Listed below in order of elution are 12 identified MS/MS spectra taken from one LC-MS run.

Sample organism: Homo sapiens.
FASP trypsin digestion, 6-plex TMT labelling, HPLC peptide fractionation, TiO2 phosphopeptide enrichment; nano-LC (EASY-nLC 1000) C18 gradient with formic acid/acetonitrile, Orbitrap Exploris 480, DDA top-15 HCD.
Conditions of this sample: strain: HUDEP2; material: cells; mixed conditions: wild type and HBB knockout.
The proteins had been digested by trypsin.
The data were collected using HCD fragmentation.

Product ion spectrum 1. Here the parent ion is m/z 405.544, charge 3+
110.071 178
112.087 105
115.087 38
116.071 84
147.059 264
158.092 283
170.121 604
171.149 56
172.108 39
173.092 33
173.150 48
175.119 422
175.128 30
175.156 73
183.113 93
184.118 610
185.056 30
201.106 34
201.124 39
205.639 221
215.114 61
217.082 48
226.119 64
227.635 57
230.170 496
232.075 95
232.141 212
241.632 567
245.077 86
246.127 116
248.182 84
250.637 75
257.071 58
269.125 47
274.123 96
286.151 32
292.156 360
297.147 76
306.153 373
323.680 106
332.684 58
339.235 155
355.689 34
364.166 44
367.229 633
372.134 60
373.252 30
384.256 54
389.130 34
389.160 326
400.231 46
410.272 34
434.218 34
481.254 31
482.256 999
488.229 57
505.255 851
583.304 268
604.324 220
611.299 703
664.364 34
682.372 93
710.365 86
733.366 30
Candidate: [+229.1629]-HDEVVC[+71.0371]GR [0.90]
Peak assignments: b2 at 482.256 | y4 at 505.255 | b3 at 611.299 | b1 at 367.229 | b1++ at 184.118 | b2++ at 241.632 | whole tag at 230.170 | y1 at 175.119 | b3++ at 306.153 | y3-NH3 at 389.160 | y1-NH3 at 158.092 | a3 at 583.304 | y5 at 604.324 | y2 at 232.141 | imm H at 110.071 | a1 at 339.235 | internal-VC[+71.0371]-CO at 246.127 | imm R-NH3 at 112.087 | internal-VC[+71.0371] at 274.123 | internal-C[+71.0371]G at 232.075 | a4 at 682.372 | b4 at 710.365 | internal-DE at 245.077 | b3-H2O++ at 297.147 | y2-NH3 at 215.114 | y4-NH3 at 488.229 | internal-DE-CO at 217.082 | b4++ at 355.689 | y6 at 733.366

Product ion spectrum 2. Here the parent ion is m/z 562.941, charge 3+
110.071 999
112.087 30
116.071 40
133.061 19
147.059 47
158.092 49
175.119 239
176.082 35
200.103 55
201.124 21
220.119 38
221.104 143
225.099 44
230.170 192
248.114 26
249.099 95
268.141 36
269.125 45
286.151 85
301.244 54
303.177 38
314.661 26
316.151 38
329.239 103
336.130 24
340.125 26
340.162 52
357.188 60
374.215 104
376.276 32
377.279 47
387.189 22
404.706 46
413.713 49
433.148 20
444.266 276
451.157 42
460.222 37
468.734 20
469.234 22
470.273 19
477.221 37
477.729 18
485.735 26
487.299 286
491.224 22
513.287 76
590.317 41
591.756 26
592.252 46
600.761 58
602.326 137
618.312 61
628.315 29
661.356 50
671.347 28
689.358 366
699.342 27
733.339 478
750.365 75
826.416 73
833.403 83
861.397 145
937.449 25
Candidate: [+229.1629]-VDC[+71.0371]DQHSDIAQR [0.90]
Peak assignments: imm H at 110.071 | b4 at 733.339 | y6 at 689.358 | y4 at 487.299 | b2 at 444.266 | y1 at 175.119 | whole tag at 230.170 | b5 at 861.397 | y5 at 602.326 | y3 at 374.215 | b1 at 329.239 | y2-NH3 at 286.151 | a5 at 833.403 | y7 at 826.416 | b3 at 618.312 | y3-NH3 at 357.188 | b8++ at 600.761 | internal-AQ at 200.103 | a1 at 301.244 | y7++ at 413.713 | y1-NH3 at 158.092 | b8-NH3++ at 592.252 | y7-H2O++ at 404.706 | internal-HS at 225.099 | a3 at 590.317 | internal-SDI at 316.151 | y2 at 303.177 | imm R-NH3 at 112.087 | y6-H2O at 671.347 | internal-HSD at 340.125 | b8-H2O++ at 591.756 | y8-NH3 at 937.449 | internal-SDIA at 387.189 | y8-H2O++ isotope at 469.234 | b6-NH3++ at 491.224 | y8-H2O++ at 468.734 | y4-NH3 at 470.273

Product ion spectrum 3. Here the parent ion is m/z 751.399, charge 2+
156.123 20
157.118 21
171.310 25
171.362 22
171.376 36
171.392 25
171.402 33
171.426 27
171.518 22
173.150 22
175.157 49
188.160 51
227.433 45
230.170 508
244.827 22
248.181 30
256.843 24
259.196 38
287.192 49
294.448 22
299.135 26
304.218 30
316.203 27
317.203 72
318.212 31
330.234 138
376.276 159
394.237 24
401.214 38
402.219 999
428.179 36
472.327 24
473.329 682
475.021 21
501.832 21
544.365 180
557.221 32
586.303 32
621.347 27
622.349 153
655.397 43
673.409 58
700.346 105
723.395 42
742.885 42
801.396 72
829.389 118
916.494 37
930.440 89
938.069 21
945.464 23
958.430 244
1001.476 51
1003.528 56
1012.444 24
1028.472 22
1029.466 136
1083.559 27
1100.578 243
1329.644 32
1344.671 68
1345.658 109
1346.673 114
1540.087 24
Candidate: (+229.16)-GDPSNEEAPK(+229.16) [0.99]
Peak assignments: b2 at 402.219 | y2 at 473.329 | whole tag at 230.170 | b7 at 958.430 | y8 at 1100.578 | y3 at 544.365 | y1 at 376.276 | b8 at 1029.466 | b6 at 829.389 | b5 at 700.346 | a7 at 930.440 | a6 at 801.396 | y4 at 673.409 | y7 at 1003.528 | a8 at 1001.476 | b1 at 287.192 | y4-H2O at 655.397 | prec-NH3++ at 742.885 | a1 at 259.196 | y6 at 916.494 | internal-PSNE at 428.179 | b4 at 586.303 | internal-PSNEE at 557.221 | y8-NH3 at 1083.559 | internal-PSN at 299.135 | b8-NH3 at 1012.444

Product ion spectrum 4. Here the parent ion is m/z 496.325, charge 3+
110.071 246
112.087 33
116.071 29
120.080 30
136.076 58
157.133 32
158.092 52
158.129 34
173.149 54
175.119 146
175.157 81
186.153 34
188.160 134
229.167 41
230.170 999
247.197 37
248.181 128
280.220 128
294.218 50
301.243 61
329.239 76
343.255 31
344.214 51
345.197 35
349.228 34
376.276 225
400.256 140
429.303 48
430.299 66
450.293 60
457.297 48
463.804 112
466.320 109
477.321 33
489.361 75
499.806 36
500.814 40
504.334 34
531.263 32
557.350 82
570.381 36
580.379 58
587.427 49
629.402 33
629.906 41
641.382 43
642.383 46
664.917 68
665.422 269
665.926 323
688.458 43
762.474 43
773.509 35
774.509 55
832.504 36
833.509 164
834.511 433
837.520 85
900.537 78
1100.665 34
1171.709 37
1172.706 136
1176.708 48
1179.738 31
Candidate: (+229.16)-K(+229.16)PDQAIK(+229.16) [0.90]
Peak assignments: whole tag at 230.170 | y1 at 376.276 | b3++ at 400.256 | y6 at 900.537 | y2 at 489.361 | b1++ at 294.218 | b1 at 587.427 | y4 at 688.458 | b5++ at 499.806

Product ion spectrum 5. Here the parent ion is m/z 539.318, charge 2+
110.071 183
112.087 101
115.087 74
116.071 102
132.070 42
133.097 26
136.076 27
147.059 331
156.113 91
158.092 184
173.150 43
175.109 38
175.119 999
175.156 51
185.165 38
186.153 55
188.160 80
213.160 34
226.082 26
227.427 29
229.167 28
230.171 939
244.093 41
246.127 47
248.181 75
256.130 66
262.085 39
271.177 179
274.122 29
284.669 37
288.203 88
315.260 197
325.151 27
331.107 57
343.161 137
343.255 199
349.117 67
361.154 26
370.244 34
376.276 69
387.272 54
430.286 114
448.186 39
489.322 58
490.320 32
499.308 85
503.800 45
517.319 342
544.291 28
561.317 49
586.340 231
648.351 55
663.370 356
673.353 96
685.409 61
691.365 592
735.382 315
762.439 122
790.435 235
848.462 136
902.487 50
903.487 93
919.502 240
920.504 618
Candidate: [+229.1629]-ISSC[+71.0371]VLR [0.90]
Peak assignments: y1 at 175.119 | whole tag at 230.171 | b4 at 691.365 | a4 at 663.370 | b3 at 517.319 | y6 at 735.382 | b5 at 790.435 | b1 at 343.255 | a1 at 315.260 | y1-NH3 at 158.092 | y2-NH3 at 271.177 | a5 at 762.439 | b2 at 430.286 | imm R-NH3 at 112.087 | b4-H2O at 673.353 | y2 at 288.203 | b3-H2O at 499.308 | internal-SSC[+71.0371] at 349.117 | a3 at 489.322 | internal-SSC[+71.0371]-H2O at 331.107 | y5 at 648.351 | y3 at 387.272 | y4 at 561.317 | internal-C[+71.0371]V-CO at 246.127 | internal-SC[+71.0371] at 262.085 | internal-SSC[+71.0371]V at 448.186 | internal-VL-CO at 185.165 | internal-VL at 213.160 | y3-NH3 at 370.244 | internal-C[+71.0371]V at 274.122 | y4-NH3 at 544.291 | internal-SC[+71.0371]V at 361.154

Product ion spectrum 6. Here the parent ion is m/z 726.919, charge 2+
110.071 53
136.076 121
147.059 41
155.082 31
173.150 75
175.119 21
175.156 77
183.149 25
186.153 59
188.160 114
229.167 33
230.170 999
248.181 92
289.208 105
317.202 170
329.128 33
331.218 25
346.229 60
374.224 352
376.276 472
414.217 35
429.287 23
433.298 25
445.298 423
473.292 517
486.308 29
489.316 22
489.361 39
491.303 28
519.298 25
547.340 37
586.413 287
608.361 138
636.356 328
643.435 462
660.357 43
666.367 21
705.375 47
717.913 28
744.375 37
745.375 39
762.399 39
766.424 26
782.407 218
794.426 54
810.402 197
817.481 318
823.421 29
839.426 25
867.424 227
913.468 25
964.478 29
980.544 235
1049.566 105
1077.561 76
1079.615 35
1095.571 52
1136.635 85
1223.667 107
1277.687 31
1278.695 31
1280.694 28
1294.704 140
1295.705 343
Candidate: [+229.1629]-SGVYC[+71.0371]GPLK[+229.1629] [0.90]
Peak assignments: whole tag at 230.170 | b3 at 473.292 | y1 at 376.276 | y4 at 643.435 | a3 at 445.298 | b2 at 374.224 | b4 at 636.356 | y5 at 817.481 | y3 at 586.413 | y6 at 980.544 | b6 at 867.424 | a5 at 782.407 | b5 at 810.402 | b1 at 317.202 | a4 at 608.361 | imm Y at 136.076 | a8 at 1049.566 | a1 at 289.208 | y8 at 1136.635 | b8 at 1077.561 | a2 at 346.229 | y2 at 489.361 | y7 at 1079.615 | internal-C[+71.0371]GP at 329.128 | internal-GP at 155.082 | b7 at 964.478 | prec-H2O++ at 717.913 | a6 at 839.426

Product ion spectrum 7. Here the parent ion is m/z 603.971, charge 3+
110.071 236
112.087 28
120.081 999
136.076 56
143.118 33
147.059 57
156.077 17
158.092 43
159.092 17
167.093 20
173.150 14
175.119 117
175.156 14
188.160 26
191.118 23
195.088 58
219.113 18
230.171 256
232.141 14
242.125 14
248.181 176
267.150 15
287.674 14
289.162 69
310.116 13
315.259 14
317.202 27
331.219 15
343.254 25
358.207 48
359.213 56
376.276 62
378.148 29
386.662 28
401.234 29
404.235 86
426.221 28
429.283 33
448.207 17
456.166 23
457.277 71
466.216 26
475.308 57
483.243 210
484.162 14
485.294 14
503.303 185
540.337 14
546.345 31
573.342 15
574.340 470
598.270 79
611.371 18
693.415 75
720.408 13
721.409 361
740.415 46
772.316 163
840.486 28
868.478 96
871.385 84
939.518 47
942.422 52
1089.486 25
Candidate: [+229.1629]-SSVAFFAVC[+71.0371]DGHGGR [0.90]
Peak assignments: imm F at 120.081 | b4 at 574.340 | b5 at 721.409 | whole tag at 230.171 | imm H at 110.071 | y5 at 483.243 | b3 at 503.303 | y7 at 772.316 | y1 at 175.119 | b6 at 868.478 | b2 at 404.235 | y8 at 871.385 | y6 at 598.270 | a5 at 693.415 | y3 at 289.162 | internal-GH at 195.088 | a3 at 475.308 | y9 at 942.422 | b7 at 939.518 | y1-NH3 at 158.092 | a4 at 546.345 | y7-NH3++ at 378.148 | y7++ at 386.662 | a6 at 840.486 | y4 at 426.221 | imm R-NH3 at 112.087 | b1 at 317.202 | y5-NH3 at 466.216 | y10 at 1089.486 | internal-AF-CO at 191.118 | internal-GH-CO at 167.093 | internal-AF at 219.113 | y5++ at 242.125 | b3-H2O at 485.294 | y2 at 232.141 | internal-C[+71.0371]DGH at 484.162 | internal-DGH at 310.116

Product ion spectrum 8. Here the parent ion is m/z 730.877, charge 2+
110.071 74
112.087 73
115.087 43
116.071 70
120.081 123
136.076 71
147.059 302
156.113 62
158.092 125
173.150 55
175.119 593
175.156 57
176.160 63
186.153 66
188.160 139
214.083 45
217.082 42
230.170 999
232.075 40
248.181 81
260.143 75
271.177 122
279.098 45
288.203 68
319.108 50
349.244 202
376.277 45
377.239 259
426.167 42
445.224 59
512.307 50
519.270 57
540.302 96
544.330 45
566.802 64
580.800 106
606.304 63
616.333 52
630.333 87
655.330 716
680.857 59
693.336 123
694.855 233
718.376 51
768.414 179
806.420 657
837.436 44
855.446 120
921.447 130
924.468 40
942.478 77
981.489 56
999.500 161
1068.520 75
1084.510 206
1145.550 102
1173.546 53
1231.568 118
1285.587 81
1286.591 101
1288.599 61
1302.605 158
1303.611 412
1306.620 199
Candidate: [+229.1629]-FYDISSGC[+71.0371]IR [0.90]
Peak assignments: whole tag at 230.170 | b3 at 655.330 | y7 at 806.420 | y1 at 175.119 | b1 at 377.239 | y9 at 1084.510 | a1 at 349.244 | b4 at 768.414 | b7 at 999.500 | y8 at 921.447 | y1-NH3 at 158.092 | y6 at 693.336 | imm F at 120.081 | y2-NH3 at 271.177 | b5 at 855.446 | a8 at 1145.550 | b2 at 540.302 | b6 at 942.478 | imm R-NH3 at 112.087 | imm Y at 136.076 | y2 at 288.203 | y5 at 606.304 | y3-NH3 at 445.224 | y4 at 519.270 | b7-H2O at 981.489 | b8 at 1173.546 | internal-SGC[+71.0371] at 319.108 | a2 at 512.307 | internal-YD at 279.098 | b5-H2O at 837.436 | b6-H2O at 924.468 | internal-GC[+71.0371] at 232.075

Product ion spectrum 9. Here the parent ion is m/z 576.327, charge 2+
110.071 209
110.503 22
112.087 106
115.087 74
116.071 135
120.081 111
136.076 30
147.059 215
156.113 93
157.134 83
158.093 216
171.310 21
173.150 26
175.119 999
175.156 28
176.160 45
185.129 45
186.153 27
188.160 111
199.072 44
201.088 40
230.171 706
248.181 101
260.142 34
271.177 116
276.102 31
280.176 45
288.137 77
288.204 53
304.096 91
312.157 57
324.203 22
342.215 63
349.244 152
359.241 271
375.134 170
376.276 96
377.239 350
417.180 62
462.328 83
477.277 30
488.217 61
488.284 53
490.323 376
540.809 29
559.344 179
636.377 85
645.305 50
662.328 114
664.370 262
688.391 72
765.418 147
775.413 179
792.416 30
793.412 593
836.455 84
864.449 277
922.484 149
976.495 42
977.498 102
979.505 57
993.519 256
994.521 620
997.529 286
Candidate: [+229.1629]-FLC[+71.0371]EALR [0.90]
Peak assignments: y1 at 175.119 | whole tag at 230.171 | b4 at 793.412 | b2 at 490.323 | b1 at 377.239 | b5 at 864.449 | y3 at 359.241 | b3 at 664.370 | y1-NH3 at 158.093 | y6 at 775.413 | internal-C[+71.0371]EA at 375.134 | a1 at 349.244 | a4 at 765.418 | y2-NH3 at 271.177 | y5 at 662.328 | imm F at 120.081 | imm R-NH3 at 112.087 | internal-C[+71.0371]E at 304.096 | a3 at 636.377 | a5 at 836.455 | internal-AL-CO at 157.134 | a2 at 462.328 | internal-LC[+71.0371] at 288.137 | y3-NH3 at 342.215 | internal-LC[+71.0371]E at 417.180 | internal-LC[+71.0371]EA at 488.217 | y2 at 288.204 | y4 at 488.284 | y5-NH3 at 645.305 | internal-AL at 185.129 | internal-EA at 201.088 | internal-LC[+71.0371]-CO at 260.142 | internal-C[+71.0371]E-CO at 276.102

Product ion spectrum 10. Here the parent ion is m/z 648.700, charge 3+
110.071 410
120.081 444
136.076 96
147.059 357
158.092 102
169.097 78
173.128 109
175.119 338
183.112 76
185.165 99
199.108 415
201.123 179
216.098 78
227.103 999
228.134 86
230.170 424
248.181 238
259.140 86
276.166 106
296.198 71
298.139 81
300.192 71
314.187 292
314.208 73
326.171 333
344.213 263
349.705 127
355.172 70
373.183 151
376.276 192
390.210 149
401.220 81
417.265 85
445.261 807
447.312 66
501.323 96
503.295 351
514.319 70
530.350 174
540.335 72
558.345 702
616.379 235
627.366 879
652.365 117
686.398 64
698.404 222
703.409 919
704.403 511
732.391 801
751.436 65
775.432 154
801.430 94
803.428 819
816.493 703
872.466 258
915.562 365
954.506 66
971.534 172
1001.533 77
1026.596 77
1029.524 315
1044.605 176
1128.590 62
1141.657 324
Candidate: [+229.1629]-NTLC[+71.0371]APEVISLINTR [0.90]
Peak assignments: internal-PE at 227.103 | y6 at 703.409 | b5 at 803.428 | b2 at 445.261 | b4 at 732.391 | y7 at 816.493 | b3 at 558.345 | whole tag at 230.170 | internal-PE-CO at 199.108 | y8 at 915.562 | y4 at 503.295 | y1 at 175.119 | internal-PEV at 326.171 | y10 at 1141.657 | b7 at 1029.524 | b1 at 344.213 | y5 at 616.379 | internal-IS at 201.123 | y9 at 1044.605 | a3 at 530.350 | a5 at 775.432 | y3-NH3 at 373.183 | y3 at 390.210 | internal-IS-CO at 173.128 | y2 at 276.166 | y1-NH3 at 158.092 | internal-IN at 228.134 | y2-NH3 at 259.140 | a2 at 417.265 | internal-APE at 298.139 | internal-AP at 169.097 | internal-NT at 216.098 | y9-H2O at 1026.596 | a7 at 1001.533 | internal-IS-H2O at 183.112 | internal-ISL at 314.208 | b3-H2O at 540.335 | internal-ISL-H2O at 296.198 | internal-VIS at 300.192 | b8 at 1128.590

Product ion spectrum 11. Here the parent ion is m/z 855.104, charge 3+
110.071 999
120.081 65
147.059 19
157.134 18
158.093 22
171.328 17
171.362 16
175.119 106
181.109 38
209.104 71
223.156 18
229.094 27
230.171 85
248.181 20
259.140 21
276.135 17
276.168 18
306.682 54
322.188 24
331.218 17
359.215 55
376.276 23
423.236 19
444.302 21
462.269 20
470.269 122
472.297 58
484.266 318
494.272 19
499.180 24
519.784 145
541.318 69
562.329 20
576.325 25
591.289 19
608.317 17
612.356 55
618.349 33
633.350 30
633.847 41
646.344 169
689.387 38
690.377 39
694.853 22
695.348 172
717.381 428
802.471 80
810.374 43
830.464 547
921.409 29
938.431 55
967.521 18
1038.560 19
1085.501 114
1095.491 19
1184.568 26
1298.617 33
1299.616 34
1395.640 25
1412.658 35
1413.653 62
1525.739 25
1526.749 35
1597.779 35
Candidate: [+229.1629]-ELC[+71.0371]ALHALNNVFQDSNAFTR [0.90]
Peak assignments: imm H at 110.071 | b5 at 830.464 | b4 at 717.381 | b6++ at 484.266 | y6 at 695.348 | b3 at 646.344 | b7++ at 519.784 | y9 at 1085.501 | y1 at 175.119 | whole tag at 230.171 | a5 at 802.471 | internal-HA at 209.104 | imm F at 120.081 | b2 at 472.297 | y8 at 938.431 | b1 at 359.215 | y7 at 810.374 | b9++ isotope at 633.847 | internal-HA-CO at 181.109 | a4 at 689.387 | y12 at 1412.658 | y13 isotope at 1526.749 | y11 isotope at 1299.616 | a3 at 618.349 | y11 at 1298.617 | b9++ at 633.350 | y8-NH3 at 921.409 | internal-NN at 229.094 | y10 at 1184.568 | y13 at 1525.739 | b8++ at 576.325 | y12-NH3 at 1395.640 | internal-ALH at 322.188 | y1-NH3 at 158.093 | y2-NH3 at 259.140 | a2 at 444.302 | y4 at 494.272 | b7 at 1038.560 | y3 at 423.236 | y5-NH3 at 591.289 | b6 at 967.521 | y2 at 276.168 | internal-FQ at 276.135 | y5 at 608.317 | a1 at 331.218

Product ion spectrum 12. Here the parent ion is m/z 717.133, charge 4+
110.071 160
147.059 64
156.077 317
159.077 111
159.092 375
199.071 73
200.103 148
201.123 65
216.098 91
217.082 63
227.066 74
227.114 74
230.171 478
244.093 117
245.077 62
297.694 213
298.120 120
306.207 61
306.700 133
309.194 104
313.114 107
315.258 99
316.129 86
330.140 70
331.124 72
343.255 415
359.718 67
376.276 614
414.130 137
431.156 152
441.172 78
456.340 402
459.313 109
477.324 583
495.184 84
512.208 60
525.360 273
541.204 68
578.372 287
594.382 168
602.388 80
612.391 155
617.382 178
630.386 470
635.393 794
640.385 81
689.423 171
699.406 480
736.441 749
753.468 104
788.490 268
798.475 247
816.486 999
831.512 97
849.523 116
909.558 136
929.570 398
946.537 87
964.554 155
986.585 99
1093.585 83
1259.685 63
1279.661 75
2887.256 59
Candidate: [+229.1629]-LLC[+71.0371]SVIGGTDQAQWEDITGTTK[+229.1629] [0.90]
Peak assignments: b5 at 816.486 | y4 at 635.393 | y5 at 736.441 | y1 at 376.276 | y2 at 477.324 | b4-H2O at 699.406 | whole tag at 230.171 | b3 at 630.386 | b1 at 343.255 | b2 at 456.340 | b6 at 929.570 | imm W at 159.092 | y3 at 578.372 | a5 at 788.490 | b5-H2O at 798.475 | y4-H2O at 617.382 | y7 at 964.554 | internal-WED at 431.156 | internal-QA at 200.103 | internal-WE-H2O at 298.120 | internal-DQ at 244.093 | y6 at 849.523 | internal-GT at 159.077 | y2-H2O at 459.313 | y4-H2O++ at 309.194 | b7 at 986.585 | a1 at 315.258 | y6-H2O at 831.512 | internal-GGT at 216.098 | y7-H2O at 946.537 | internal-WE at 316.129 | y8 at 1093.585 | a3 at 602.388 | internal-ED-H2O at 227.066 | internal-TD-H2O at 199.071 | internal-GGTD at 331.124 | y5-H2O++ at 359.718 | b10 at 1259.685 | internal-TD at 217.082 | internal-ED at 245.077